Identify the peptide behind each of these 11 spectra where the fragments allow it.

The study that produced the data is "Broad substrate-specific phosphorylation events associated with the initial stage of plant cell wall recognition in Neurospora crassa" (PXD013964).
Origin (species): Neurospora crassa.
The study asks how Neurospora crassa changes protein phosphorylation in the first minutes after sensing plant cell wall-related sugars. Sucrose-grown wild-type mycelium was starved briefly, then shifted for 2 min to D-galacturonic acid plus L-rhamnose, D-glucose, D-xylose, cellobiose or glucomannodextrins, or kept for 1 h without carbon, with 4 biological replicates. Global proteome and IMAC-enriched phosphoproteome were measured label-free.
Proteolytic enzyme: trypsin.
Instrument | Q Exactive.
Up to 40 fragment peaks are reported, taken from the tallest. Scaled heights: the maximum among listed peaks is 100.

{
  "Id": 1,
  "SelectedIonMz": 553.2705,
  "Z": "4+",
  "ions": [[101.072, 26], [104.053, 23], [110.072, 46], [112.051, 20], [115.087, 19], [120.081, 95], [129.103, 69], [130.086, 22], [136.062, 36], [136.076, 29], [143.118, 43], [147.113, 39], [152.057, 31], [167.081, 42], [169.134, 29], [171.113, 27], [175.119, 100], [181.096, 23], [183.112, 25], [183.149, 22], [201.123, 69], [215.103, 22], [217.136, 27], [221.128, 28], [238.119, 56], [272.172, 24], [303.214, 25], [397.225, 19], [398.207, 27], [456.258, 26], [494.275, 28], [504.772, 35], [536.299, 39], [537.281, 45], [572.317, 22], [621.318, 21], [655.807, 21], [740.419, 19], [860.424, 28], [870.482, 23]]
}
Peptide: EVSGISLDKTAT[Phospho]PPATSGDKR
Probability: 0.20
Competing matches: EVSGIS[Phospho]LDKTATPPATSGDKR (prob. 0.15); EVS[Phospho]GISLDKTATPPATSGDKR (prob. 0.15)
The fragments leave the site open.
Explained peaks under the best match:
m/z 175.119: y1
m/z 201.123: a2
m/z 303.214: y2
m/z 870.482: y17-H3PO4++

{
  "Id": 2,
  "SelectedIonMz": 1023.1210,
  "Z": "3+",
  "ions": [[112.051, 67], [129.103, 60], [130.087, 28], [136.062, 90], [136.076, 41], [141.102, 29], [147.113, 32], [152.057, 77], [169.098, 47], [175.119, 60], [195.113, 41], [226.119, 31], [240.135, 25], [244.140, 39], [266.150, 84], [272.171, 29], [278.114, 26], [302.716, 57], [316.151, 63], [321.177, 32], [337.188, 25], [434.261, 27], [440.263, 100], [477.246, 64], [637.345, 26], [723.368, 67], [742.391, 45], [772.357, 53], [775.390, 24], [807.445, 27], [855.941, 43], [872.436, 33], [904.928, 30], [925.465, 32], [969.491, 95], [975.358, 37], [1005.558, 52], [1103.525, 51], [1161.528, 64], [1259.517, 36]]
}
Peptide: RYSDS[Phospho]TNAVANPPAPPAAAS[Phospho]PPPEDISSK
Probability: 0.35
Competing matches: RYSDST[Phospho]NAVANPPAPPAAAS[Phospho]PPPEDISSK (prob. 0.25); RYS[Phospho]DSTNAVANPPAPPAAAS[Phospho]PPPEDISSK (prob. 0.25); RY[Phospho]SDSTNAVANPPAPPAAAS[Phospho]PPPEDISSK (prob. 0.05)
The fragments leave the site open.
Explained peaks under the best match:
m/z 129.103: y1-H2O
m/z 130.087: y1-NH3
m/z 136.076: immonium Y
m/z 147.113: y1
m/z 240.135: internal PAA
m/z 266.150: internal PPA
m/z 316.151: internal DIS
m/z 321.177: y3
m/z 337.188: internal APPA
m/z 434.261: y4
m/z 723.368: y15-H3PO4++
m/z 772.357: y15++
m/z 775.390: y7
m/z 855.941: y18-H3PO4++
m/z 872.436: y8
m/z 904.928: y18++
m/z 969.491: y9
m/z 975.358: b8
m/z 1161.528: b11-H3PO4
m/z 1259.517: b11

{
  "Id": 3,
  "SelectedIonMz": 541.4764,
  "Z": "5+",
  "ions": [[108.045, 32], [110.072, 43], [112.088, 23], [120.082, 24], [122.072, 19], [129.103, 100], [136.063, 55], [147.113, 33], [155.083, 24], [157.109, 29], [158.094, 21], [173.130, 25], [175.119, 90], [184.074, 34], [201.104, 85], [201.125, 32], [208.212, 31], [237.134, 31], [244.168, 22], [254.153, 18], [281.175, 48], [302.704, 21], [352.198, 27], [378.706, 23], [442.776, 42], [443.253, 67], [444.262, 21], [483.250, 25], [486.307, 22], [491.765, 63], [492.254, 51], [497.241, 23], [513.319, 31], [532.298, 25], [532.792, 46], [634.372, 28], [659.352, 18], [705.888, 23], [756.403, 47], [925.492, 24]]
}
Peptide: ASRGS[Phospho]PPPPETPIVEPGVVPGGGIEAR
Probability: 0.40
Competing matches: AS[Phospho]RGSPPPPETPIVEPGVVPGGGIEAR (prob. 0.10); ASRGSPPPPET[Phospho]PIVEPGVVPGGGIEAR (prob. 0.10)
The fragments leave the site open.
Explained peaks under the best match:
m/z 112.088: immonium R-NH3
m/z 157.109: y1-H2O
m/z 158.094: b3++
m/z 175.119: y1
m/z 378.706: y8++
m/z 659.352: y7
m/z 756.403: y8
m/z 925.492: b19-H3PO4++

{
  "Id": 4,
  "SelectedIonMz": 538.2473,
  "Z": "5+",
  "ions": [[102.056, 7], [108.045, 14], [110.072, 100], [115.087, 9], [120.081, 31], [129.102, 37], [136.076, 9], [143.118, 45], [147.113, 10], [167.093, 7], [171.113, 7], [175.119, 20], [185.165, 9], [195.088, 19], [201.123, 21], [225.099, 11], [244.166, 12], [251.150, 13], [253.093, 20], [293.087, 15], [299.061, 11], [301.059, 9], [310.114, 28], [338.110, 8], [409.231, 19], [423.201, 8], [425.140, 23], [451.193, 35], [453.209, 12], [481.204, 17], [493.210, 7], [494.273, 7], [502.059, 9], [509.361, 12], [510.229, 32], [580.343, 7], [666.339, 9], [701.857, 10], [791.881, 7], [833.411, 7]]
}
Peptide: GLGSSHGQTLS[Phospho]PGGSSHNLAESHPHR
Probability: 0.40
Competing matches: GLGS[Phospho]SHGQTLSPGGSSHNLAESHPHR (prob. 0.05); GLGSS[Phospho]HGQTLSPGGSSHNLAESHPHR (prob. 0.05); GLGSSHGQT[Phospho]LSPGGSSHNLAESHPHR (prob. 0.05)
The fragments leave the site open.
Explained peaks under the best match:
m/z 102.056: immonium E
m/z 110.072: immonium H
m/z 143.118: a2
m/z 171.113: b2
m/z 175.119: y1
m/z 409.231: y3
m/z 451.193: internal ESHP
m/z 791.881: y15++

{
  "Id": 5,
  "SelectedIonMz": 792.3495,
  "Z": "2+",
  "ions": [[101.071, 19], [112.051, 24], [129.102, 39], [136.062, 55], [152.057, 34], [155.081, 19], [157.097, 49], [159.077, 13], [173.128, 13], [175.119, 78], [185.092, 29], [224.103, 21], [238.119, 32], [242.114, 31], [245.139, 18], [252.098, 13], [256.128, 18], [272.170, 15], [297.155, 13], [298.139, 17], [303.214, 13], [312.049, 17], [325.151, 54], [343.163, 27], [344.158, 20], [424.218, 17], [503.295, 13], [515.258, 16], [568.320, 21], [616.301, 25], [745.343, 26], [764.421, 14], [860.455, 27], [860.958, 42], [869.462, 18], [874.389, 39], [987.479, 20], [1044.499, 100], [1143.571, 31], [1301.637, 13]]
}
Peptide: SPGTVGLEETGS[Phospho]VDR
Probability: 0.90
Competing matches: SPGTVGLEET[Phospho]GSVDR (prob. 0.10)
The fragments leave the site open.
Explained peaks under the best match:
m/z 155.081: internal PG
m/z 157.097: a2
m/z 159.077: internal GT
m/z 175.119: y1
m/z 185.092: b2
m/z 224.103: b3-H2O
m/z 238.119: internal PGT-H2O
m/z 242.114: b3
m/z 256.128: internal PGT
m/z 325.151: b4-H2O
m/z 343.163: b4
m/z 424.218: b5-H2O
m/z 515.258: y5-H3PO4
m/z 616.301: y6-H3PO4
m/z 745.343: y7-H3PO4
m/z 874.389: y8-H3PO4
m/z 987.479: y9-H3PO4
m/z 1044.499: y10-H3PO4
m/z 1143.571: y11-H3PO4
m/z 1301.637: y13-H3PO4

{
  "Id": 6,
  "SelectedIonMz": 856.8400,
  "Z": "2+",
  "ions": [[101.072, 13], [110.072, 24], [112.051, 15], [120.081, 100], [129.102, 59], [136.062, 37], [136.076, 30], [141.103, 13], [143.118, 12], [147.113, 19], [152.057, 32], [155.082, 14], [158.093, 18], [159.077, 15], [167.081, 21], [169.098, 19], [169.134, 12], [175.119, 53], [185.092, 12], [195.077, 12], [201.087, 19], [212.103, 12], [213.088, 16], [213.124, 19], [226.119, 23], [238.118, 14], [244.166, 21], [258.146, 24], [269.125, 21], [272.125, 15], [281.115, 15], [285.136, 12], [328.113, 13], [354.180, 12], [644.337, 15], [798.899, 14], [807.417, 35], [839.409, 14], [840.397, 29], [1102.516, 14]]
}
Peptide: NAT[Phospho]EDPDAMEVDTPK
Probability: 0.70
Competing matches: NATEDPDAMEVDT[Phospho]PK (prob. 0.20)
The fragments leave the site open.
Explained peaks under the best match:
m/z 129.102: y1-H2O
m/z 147.113: y1
m/z 158.093: a2
m/z 244.166: y2
m/z 269.125: b3-H3PO4
m/z 1102.516: y10

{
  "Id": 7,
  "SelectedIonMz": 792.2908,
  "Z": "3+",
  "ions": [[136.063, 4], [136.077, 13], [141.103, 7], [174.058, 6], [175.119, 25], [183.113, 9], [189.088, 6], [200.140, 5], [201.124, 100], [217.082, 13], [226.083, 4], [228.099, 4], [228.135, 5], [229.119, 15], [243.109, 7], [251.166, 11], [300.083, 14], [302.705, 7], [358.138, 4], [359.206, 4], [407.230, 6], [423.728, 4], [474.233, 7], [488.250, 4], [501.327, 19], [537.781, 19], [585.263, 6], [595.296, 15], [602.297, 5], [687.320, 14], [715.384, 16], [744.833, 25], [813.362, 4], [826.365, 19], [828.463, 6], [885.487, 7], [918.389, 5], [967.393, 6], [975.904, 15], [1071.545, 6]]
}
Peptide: DLDS[Phospho]DYDS[Phospho]DDVEETDIGRR
Probability: 0.98
Explained peaks:
m/z 136.077: immonium Y
m/z 175.119: y1
m/z 189.088: internal TD-CO
m/z 201.124: a2
m/z 217.082: internal TD
m/z 229.119: b2
m/z 251.166: y4++
m/z 359.206: y6++
m/z 423.728: y7++
m/z 488.250: y8++
m/z 501.327: y4
m/z 537.781: y9++
m/z 595.296: y10++
m/z 687.320: y12-H3PO4++
m/z 744.833: y13-H3PO4++
m/z 826.365: y14-H3PO4++
m/z 967.393: y16-H3PO4++

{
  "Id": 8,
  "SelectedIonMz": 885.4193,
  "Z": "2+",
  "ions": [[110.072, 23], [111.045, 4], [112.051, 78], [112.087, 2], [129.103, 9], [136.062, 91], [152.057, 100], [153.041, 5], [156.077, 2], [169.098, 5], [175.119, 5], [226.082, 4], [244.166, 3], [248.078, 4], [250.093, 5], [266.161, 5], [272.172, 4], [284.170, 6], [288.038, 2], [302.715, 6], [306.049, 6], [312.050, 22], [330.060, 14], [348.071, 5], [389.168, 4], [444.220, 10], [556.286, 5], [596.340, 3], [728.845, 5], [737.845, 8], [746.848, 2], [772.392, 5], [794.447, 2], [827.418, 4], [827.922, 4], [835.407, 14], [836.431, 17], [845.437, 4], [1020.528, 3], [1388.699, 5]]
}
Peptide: [Acetyl]-ASSRPPQS[Phospho]PAIGSGAHK
Probability: 0.90
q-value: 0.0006
Explained peaks:
m/z 110.072: immonium H
m/z 112.087: immonium R-NH3
m/z 129.103: y1-H2O
m/z 266.161: y2-H2O
m/z 284.170: y2
m/z 444.220: b4
m/z 556.286: y6
m/z 835.407: b8-H3PO4
m/z 836.431: precursor-H3PO4++
m/z 1388.699: b15-H3PO4

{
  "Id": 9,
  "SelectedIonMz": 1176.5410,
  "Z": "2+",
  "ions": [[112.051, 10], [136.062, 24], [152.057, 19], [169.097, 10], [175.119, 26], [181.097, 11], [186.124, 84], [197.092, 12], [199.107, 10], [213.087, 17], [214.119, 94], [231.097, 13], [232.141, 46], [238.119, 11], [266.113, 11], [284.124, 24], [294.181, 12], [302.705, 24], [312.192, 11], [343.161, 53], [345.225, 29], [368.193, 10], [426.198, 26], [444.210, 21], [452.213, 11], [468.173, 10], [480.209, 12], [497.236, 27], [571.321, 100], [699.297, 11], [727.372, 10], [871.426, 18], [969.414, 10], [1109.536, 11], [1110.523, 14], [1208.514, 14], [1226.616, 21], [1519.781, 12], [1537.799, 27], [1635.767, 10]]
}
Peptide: NVETASDPTIVQQGSSS[Phospho]PELGR
Probability: 0.85
Competing matches: NVETASDPTIVQQGSS[Phospho]SPELGR (prob. 0.10)
The fragments leave the site open.
Explained peaks under the best match:
m/z 175.119: y1
m/z 181.097: internal PT-H2O
m/z 186.124: a2
m/z 197.092: b2-NH3
m/z 199.107: internal PT
m/z 213.087: internal DP
m/z 214.119: b2
m/z 231.097: internal ET
m/z 232.141: y2
m/z 294.181: internal PTI-H2O
m/z 312.192: internal PTI
m/z 343.161: b3
m/z 345.225: y3
m/z 426.198: b4-H2O
m/z 444.210: b4
m/z 497.236: b5-H2O
m/z 571.321: y5
m/z 699.297: b7-H2O
m/z 727.372: y7-H3PO4
m/z 871.426: y9-H3PO4
m/z 969.414: y9
m/z 1226.616: y12-H3PO4
m/z 1537.799: y15-H3PO4
m/z 1635.767: y15

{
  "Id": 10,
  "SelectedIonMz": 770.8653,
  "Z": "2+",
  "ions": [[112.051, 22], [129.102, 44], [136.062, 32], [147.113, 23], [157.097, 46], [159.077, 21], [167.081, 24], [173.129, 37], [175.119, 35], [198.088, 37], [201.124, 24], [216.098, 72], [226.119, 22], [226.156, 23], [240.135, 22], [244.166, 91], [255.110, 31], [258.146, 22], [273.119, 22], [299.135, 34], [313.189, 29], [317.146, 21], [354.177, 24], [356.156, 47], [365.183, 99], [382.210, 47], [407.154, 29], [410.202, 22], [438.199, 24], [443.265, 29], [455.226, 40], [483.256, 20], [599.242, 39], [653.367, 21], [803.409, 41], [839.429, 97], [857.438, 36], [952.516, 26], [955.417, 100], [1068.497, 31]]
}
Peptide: VGTNTIGEAVTSS[Phospho]PK
Probability: 0.95
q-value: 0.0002
Explained peaks:
m/z 129.102: a2
m/z 147.113: y1
m/z 157.097: b2
m/z 226.156: y2-H2O
m/z 240.135: b3-H2O
m/z 244.166: y2
m/z 255.110: internal GTN-H2O
m/z 258.146: b3
m/z 273.119: internal GTN
m/z 299.135: internal TNT-H2O
m/z 313.189: y3-H3PO4
m/z 317.146: internal TNT
m/z 354.177: b4-H2O
m/z 455.226: b5-H2O
m/z 599.242: y5
m/z 857.438: y9-H3PO4
m/z 955.417: y9
m/z 1068.497: y10

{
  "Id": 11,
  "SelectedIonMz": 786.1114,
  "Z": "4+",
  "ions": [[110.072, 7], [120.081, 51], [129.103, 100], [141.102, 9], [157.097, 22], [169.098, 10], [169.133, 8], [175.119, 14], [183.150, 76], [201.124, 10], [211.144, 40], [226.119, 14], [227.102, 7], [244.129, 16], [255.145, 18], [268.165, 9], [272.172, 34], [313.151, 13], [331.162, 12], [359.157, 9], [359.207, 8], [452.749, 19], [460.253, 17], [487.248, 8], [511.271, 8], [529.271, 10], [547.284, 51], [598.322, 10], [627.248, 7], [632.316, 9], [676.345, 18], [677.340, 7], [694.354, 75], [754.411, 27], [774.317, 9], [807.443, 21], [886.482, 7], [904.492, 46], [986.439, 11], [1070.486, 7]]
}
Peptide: GVSDKPVAPEEMS[Phospho]PHPDDTPAPLFSTSPR
Probability: 0.70
Competing matches: GVSDKPVAPEEMSPHPDDT[Phospho]PAPLFSTSPR (prob. 0.25)
The fragments leave the site open.
Explained peaks under the best match:
m/z 110.072: immonium H
m/z 120.081: immonium F
m/z 129.103: a2
m/z 141.102: internal AP-CO
m/z 157.097: b2
m/z 169.098: internal AP
m/z 175.119: y1
m/z 183.150: internal PL-CO
m/z 211.144: internal PL
m/z 226.119: b3-H2O
m/z 227.102: internal PE
m/z 244.129: b3
m/z 255.145: y2-NH3
m/z 268.165: internal PVA
m/z 272.172: y2
m/z 331.162: a4
m/z 359.157: b4
m/z 359.207: y3
m/z 452.749: y8++
m/z 460.253: y4
m/z 487.248: b5
m/z 529.271: y5-H2O
m/z 547.284: y5
m/z 676.345: y6-H2O
m/z 694.354: y6
m/z 754.411: b8
m/z 807.443: y7
m/z 886.482: y8-H2O
m/z 904.492: y8
m/z 986.439: b19-H3PO4++
m/z 1070.486: b21-H3PO4++